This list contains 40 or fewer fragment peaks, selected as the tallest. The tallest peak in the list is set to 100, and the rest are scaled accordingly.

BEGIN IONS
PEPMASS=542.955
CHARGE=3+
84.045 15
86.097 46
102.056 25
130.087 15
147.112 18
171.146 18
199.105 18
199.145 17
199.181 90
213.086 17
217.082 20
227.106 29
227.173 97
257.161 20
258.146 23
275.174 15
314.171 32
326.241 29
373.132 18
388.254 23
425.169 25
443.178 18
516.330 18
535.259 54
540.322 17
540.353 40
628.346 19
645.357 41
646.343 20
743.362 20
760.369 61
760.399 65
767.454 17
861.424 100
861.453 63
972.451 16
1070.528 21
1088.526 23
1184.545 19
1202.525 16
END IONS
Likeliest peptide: LLVVDPETDEQLQK
Posterior probability: 99%
Formula: C71H119N17O26; Matched intensity: 64%; Protein: Na(+)/H(+) exchange regulatory cofactor NHE-RF1 (NHERF1, O14745); Protein positions: 88-101; Order not shown by the fragments: D5-E7, E10-Q11
Fragment ions:
84.045 imm. E-H2O
86.097 imm. L/I
130.087 y1-NH3
147.112 y1
199.181 a2
213.086 internal DP
217.082 internal TD
227.173 b2
257.161 y2-H2O
258.146 y2-NH3
275.174 y2
314.171 y5-H2O++
326.241 b3
373.132 internal DEQ
388.254 y3
535.259 y9-H2O++
645.357 y5
743.362 y6-NH3
760.369 y6
861.424 y7
972.451 y8-H2O
1184.545 y10-H2O
1202.525 y10

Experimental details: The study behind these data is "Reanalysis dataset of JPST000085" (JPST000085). The sample was taken from Homo sapiens. Deep single-shot proteome profiling of a human induced pluripotent stem cell line using a two-meter monolithic silica C18 capillary column without prefractionation. There are no experimental groups; runs appear to be repeated analyses of three samples. Experimental condition: strain: 585A1 induced pluripotent stem cell line; material: cells. Proteolytic enzyme: trypsin. MS/MS acquired on TripleTOF 5600.